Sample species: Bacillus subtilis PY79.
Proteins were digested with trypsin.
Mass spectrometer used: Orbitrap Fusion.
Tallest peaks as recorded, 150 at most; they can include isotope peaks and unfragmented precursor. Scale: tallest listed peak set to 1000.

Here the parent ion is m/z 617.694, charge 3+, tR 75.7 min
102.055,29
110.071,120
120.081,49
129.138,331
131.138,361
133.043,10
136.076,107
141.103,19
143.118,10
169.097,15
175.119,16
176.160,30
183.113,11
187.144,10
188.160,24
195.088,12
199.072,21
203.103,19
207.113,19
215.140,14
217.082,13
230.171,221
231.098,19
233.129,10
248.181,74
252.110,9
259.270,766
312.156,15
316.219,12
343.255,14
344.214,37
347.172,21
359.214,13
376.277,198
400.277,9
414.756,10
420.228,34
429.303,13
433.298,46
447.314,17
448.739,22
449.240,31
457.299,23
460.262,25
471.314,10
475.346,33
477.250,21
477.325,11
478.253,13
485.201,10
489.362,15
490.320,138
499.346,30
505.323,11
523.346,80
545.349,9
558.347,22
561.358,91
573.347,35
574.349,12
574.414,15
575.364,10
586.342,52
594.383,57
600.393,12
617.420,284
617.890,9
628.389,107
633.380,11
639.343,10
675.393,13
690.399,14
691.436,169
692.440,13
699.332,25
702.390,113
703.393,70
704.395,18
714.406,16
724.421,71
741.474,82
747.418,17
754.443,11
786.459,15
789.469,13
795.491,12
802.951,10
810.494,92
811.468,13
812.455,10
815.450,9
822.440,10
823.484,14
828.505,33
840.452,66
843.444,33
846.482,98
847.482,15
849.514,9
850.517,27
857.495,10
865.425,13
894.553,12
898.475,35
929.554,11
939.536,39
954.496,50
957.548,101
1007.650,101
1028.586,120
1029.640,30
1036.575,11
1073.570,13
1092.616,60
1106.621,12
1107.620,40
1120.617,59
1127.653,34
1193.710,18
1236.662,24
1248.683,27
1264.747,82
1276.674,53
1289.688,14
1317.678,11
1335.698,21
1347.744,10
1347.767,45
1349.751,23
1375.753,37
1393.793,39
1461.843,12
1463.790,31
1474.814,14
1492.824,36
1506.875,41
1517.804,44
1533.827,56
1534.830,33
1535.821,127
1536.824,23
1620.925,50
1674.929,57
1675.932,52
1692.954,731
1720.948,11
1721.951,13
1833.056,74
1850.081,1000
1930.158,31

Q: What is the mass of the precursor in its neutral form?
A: Neutral mass = 3 × (m/z − 1.00728) = 1850.060 Da.

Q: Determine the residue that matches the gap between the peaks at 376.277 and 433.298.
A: They sit 57.021 apart, and that matches glycine (G) (residue mass 57.021).

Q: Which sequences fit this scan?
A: (tmt)-LGVELSEAVYAGGK(tmt)
Estimated probability: 99%

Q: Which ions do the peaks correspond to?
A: 131.138 tag reporter; 129.138 tag reporter; 230.171 cleaved tag; 376.277 y1+; 490.320 y3+; 1028.586 b8+; 628.389 b4+; 136.076 immonium Y; 957.548 b7+; 810.494 b6-H2O+; 561.358 y4+; 741.474 b5+; 724.421 y5+; 433.298 y2+; 939.536 b7-H2O+; 1127.653 b9+; 828.505 b6+; 499.346 b3+; 102.055 immonium E; 1335.698 y11-NH3+; 343.255 b1+; 823.484 y6+; 600.393 a4+; 929.554 a7+; 400.277 b2+